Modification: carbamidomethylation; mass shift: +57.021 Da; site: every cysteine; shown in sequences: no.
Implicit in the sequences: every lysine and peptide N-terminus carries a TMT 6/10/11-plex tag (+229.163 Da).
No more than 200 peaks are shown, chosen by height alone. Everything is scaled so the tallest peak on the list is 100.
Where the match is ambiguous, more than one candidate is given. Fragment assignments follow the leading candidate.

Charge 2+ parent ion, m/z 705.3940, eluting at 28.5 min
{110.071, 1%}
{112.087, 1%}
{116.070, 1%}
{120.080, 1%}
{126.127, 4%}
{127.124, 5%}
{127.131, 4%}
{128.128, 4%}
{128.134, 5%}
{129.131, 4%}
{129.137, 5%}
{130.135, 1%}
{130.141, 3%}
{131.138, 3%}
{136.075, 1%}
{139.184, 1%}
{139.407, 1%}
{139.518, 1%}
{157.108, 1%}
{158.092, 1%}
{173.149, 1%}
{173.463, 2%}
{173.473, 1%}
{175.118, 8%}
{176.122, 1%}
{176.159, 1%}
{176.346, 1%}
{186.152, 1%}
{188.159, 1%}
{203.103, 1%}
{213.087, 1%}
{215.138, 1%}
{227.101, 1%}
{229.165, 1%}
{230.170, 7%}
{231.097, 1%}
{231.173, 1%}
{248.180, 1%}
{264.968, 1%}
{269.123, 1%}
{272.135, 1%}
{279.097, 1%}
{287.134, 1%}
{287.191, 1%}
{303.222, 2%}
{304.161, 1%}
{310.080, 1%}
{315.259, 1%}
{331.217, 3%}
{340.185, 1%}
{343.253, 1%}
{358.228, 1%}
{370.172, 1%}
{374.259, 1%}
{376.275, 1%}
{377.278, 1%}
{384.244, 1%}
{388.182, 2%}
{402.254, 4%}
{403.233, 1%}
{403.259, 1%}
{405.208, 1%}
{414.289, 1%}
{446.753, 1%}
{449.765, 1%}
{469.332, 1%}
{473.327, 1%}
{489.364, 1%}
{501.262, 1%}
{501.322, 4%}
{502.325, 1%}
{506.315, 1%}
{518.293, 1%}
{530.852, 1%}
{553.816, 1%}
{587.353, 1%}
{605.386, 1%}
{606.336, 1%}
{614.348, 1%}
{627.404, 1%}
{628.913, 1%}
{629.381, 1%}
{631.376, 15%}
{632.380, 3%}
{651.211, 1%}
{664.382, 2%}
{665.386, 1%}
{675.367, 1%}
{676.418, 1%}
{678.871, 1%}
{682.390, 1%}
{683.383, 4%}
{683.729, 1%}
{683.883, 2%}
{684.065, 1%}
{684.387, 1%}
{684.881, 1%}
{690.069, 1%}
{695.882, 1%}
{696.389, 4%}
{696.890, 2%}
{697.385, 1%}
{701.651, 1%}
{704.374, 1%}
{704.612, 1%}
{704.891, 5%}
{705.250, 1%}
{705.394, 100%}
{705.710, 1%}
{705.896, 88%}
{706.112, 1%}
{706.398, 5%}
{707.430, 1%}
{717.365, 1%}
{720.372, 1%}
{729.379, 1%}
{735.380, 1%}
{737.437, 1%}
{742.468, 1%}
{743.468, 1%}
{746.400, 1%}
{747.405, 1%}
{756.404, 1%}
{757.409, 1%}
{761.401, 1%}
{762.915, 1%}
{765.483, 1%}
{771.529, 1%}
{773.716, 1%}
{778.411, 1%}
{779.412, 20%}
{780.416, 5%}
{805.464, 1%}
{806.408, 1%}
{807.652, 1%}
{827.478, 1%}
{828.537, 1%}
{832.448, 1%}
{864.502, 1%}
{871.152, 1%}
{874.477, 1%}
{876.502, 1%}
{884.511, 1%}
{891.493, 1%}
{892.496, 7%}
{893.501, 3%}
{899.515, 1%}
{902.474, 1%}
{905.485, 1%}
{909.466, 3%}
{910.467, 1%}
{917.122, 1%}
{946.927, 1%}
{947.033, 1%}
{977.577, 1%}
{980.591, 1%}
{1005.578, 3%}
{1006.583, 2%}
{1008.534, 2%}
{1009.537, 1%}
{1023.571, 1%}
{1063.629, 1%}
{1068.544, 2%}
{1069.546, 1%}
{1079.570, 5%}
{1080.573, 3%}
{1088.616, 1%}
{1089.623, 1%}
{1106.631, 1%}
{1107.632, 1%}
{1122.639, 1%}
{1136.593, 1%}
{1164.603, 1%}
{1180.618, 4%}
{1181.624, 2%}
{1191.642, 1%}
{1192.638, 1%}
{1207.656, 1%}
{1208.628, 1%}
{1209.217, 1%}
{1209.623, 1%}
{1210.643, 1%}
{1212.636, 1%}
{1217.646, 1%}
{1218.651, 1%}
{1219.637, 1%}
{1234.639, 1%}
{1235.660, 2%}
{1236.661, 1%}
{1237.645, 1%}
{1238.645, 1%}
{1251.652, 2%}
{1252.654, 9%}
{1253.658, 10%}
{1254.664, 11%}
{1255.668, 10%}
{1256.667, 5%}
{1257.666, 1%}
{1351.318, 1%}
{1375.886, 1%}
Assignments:
mz,ion
175.12,y1
304.16,y2
405.21,y3
518.29,y4
631.38,y5
746.40,y6
909.47,y7
1008.53,y8
1079.57,y9
331.22,b1
402.25,b2
501.32,b3
664.38,b4
779.41,b5
892.50,b6
1005.58,b7
1106.63,b8
1235.66,b9
157.11,y1-H2O
158.09,y1-NH3
287.13,y2-NH3
388.18,y3-NH3
501.26,y4-NH3
614.35,y5-NH3
729.38,y6-NH3
384.24,b2-H2O
761.40,b5-H2O
874.48,b6-H2O
1088.62,b8-H2O
303.22,a1
374.26,a2
473.33,a3
864.50,a6
977.58,a7
696.39,prec-H2O^2
705.39,prec^2
203.10,int TE-CO
213.09,int TE-H2O
215.14,int LT
231.10,int TE
279.10,int YD
112.09,immonium R-NH3
136.08,immonium Y
230.17,cleaved tag
126.13,reporter ion
127.12,reporter ion
127.13,reporter ion
128.13,reporter ion
128.13,reporter ion
129.13,reporter ion
129.14,reporter ion
130.14,reporter ion
130.14,reporter ion
131.14,reporter ion
176.12,y1 isotope
231.17,cleaved tag isotope
403.26,b2 isotope
502.33,b3 isotope
632.38,y5 isotope
665.39,b4 isotope
696.89,prec-H2O^2 isotope
697.39,prec-H2O^2 2nd isotope
705.90,prec^2 isotope
706.40,prec^2 2nd isotope
747.41,y6 isotope
780.42,b5 isotope
893.50,b6 isotope
910.47,y7 isotope
1006.58,b7 isotope
1009.54,y8 isotope
1080.57,y9 isotope
1089.62,b8-H2O isotope
1107.63,b8 isotope
1236.66,b9 isotope
Ranked matches:
1. TAVYDLLTER (confidence 99%)
Modifications: only the fixed ones
Monoisotopic mass: 1408.7765 Da
Precursor mass error: -2.2 ppm
Explained intensity: 75%
Backbone bonds with an ion: 9 of 9
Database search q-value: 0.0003
Residues whose order the peaks leave open: none
Likely also present: LYVAEAFVNR (2+, m/z 705.90): b2 506.32, b3 605.39, y5 606.34, b4 676.42, y6 735.38, b5 805.46, y7 806.41, b6 876.50, y8 905.49, b7 1023.57, y9 1068.54, b8 1122.64

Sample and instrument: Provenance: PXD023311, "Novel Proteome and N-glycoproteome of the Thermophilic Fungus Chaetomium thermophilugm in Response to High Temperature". Species of origin: Thermochaetoides thermophila. Sample details: strain: CGMCC 3.17990; material: mycelium; medium: CCM medium; time: 3 days growth; temperature: 30, 50 and 55 °C mixed in one TMT set; fraction: 4. Protein cleavage by trypsin. How were the spectra acquired? On Q Exactive Plus, using HCD.